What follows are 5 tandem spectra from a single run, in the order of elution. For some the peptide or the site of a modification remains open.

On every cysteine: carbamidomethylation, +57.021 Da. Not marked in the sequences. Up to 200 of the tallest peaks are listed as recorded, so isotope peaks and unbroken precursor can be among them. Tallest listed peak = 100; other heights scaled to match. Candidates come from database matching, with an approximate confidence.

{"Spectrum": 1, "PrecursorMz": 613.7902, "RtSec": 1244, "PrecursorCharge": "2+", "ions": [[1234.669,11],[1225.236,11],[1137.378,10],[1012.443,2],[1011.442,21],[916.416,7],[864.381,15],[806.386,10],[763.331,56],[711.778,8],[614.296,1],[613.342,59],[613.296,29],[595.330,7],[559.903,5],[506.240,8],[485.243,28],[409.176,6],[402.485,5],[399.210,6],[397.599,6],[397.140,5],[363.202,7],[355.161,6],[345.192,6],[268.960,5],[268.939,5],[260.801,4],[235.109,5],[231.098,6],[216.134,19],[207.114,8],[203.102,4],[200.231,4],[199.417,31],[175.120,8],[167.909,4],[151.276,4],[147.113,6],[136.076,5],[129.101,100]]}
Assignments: 129.101 y1-H2O; 147.113 y1; 216.134 b2; 345.192 b3-H2O; 363.202 b3; 763.331 y6; 864.381 y7; 1011.442 y8; 1012.443 y8 M+1
Candidates:
* SKFTPEQ(deam)CTK - fair, 65%

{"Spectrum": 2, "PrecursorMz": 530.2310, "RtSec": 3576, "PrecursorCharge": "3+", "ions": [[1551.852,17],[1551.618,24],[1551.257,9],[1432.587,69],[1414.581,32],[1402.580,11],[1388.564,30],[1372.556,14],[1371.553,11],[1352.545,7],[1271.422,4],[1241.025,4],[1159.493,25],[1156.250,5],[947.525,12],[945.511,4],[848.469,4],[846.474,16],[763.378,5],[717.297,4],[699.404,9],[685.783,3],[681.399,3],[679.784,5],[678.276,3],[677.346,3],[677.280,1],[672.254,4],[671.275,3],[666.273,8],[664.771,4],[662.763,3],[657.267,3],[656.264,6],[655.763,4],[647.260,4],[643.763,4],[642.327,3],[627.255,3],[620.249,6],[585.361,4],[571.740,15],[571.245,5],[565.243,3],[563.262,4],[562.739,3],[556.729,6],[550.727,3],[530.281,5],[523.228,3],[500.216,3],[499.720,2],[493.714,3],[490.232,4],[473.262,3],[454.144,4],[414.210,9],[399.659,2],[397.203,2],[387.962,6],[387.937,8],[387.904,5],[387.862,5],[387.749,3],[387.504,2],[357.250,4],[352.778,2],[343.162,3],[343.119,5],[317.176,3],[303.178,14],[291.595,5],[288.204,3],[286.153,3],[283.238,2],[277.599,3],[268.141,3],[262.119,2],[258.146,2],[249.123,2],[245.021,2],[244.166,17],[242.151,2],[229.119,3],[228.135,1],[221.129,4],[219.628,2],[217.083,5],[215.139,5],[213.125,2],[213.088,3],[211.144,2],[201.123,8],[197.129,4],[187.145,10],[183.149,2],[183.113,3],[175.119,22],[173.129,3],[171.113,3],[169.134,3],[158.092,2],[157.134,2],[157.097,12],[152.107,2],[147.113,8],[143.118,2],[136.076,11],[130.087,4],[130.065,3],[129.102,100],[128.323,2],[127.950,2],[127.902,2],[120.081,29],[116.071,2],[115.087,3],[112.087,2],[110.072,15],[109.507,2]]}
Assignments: none made
Candidates: unidentified

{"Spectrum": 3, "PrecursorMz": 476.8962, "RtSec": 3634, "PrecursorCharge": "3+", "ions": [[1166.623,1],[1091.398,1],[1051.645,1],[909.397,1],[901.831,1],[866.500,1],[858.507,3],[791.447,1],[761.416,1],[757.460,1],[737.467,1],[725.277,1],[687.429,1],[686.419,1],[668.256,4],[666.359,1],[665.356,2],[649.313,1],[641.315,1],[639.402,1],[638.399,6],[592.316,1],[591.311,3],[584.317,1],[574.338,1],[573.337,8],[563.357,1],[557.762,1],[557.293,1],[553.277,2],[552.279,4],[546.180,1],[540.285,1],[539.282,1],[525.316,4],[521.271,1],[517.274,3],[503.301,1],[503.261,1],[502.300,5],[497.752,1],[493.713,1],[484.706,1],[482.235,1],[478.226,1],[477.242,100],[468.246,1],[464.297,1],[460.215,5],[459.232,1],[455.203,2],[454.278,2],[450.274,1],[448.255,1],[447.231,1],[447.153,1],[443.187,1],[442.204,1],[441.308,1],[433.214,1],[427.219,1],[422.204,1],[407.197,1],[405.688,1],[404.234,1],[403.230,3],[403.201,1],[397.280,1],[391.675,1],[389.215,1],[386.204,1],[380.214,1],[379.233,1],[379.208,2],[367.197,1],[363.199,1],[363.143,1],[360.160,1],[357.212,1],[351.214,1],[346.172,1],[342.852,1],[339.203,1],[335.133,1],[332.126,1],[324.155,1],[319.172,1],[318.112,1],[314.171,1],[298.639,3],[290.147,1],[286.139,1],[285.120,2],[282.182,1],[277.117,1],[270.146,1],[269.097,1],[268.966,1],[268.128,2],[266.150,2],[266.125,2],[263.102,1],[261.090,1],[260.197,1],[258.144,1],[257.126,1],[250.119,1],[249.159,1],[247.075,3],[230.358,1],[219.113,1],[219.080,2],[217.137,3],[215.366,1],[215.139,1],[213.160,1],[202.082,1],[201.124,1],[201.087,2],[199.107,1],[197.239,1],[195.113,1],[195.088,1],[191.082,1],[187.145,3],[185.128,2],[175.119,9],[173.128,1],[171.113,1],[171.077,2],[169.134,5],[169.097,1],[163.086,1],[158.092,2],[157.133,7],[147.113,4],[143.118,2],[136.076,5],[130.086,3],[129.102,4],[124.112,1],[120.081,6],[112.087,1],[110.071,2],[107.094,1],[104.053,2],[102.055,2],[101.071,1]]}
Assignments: 102.055 immonium E; 104.053 immonium M; 129.102 y1-H2O; 130.086 y1-NH3; 147.113 y1; 202.082 b2; 258.144 y2-H2O; 407.197 y3; 503.261 y4-NH3; 557.762 y10++; 591.311 y5; 592.316 y5 M+1; 649.313 y12-NH3++; 668.256 b6; 725.277 b7; 761.416 y7; 909.397 b9
Candidates:
* NSLSLDGIAIMEK and a calcium ion in place of two protons (+37.947 Da), position not fixed by the fragments - tentative, 40%

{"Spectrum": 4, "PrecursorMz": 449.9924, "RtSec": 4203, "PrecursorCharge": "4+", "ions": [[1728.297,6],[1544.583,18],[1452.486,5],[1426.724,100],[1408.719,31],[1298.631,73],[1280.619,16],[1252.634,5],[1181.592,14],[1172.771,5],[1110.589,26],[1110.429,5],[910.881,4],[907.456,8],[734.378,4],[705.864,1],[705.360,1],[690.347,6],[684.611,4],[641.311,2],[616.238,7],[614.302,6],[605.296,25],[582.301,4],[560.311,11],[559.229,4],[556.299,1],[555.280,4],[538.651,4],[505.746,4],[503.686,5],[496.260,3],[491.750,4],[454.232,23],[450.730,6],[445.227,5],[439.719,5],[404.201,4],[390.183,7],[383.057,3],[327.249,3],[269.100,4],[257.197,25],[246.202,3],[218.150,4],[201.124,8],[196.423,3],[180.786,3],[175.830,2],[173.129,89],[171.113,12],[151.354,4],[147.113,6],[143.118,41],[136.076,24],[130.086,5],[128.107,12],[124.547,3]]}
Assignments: 130.086 y1-NH3; 136.076 immonium Y; 143.118 internal VA-CO; 147.113 y1; 171.113 internal VA; 173.129 a2; 201.124 b2; 218.150 y2; 445.227 y8-H2O++; 454.232 y8++; 560.311 y10++; 705.360 y13-NH3++; 907.456 y8; 1408.719 y13-H2O; 1426.724 y13
Candidates:
* TVAVGSYLVPILEAQAK plus a calcium ion in place of two protons (+37.947 Da), site not determined - tentative, 40%

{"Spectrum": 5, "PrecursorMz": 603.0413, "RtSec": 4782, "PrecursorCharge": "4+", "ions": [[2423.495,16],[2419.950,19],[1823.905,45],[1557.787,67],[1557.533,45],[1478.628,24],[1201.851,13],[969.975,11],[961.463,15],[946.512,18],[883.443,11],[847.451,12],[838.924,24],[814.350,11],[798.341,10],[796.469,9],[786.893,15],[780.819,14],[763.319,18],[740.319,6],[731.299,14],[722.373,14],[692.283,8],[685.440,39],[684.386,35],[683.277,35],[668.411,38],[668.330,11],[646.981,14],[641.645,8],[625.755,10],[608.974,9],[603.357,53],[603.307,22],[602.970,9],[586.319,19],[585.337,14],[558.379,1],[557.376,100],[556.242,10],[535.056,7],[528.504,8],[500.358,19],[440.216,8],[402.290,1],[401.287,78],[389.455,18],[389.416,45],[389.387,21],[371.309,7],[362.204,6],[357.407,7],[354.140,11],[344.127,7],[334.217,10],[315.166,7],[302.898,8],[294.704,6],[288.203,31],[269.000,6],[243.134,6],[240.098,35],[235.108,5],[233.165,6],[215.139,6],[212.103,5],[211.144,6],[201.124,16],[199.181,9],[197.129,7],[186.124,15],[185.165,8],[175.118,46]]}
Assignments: 175.118 y1; 235.108 internal FS; 240.098 b2-H2O; 288.203 y2; 315.166 internal SNI; 354.140 b3-H2O; 401.287 y3; 402.290 y3 M+1; 440.216 internal IYY; 500.358 y4; 557.376 y5; 558.379 y5 M+1; 668.411 y6-NH3; 685.440 y6; 786.893 y13-NH3++; 838.924 y14++; 961.463 y16-NH3++; 969.975 y16++; 1823.905 y15
Candidates:
* EQNVDFSNIYYIAEQGVLIR, carrying a calcium ion in place of two protons (+37.947 Da) at an undetermined site - tentative, 40%

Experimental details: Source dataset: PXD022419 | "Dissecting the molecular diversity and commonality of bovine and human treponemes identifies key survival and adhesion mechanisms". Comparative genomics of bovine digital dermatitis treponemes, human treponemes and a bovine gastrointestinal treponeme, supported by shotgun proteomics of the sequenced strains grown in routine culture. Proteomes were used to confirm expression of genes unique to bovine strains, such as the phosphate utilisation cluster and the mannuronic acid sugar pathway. Proteolytic enzyme: trypsin. Instrument = Q Exactive.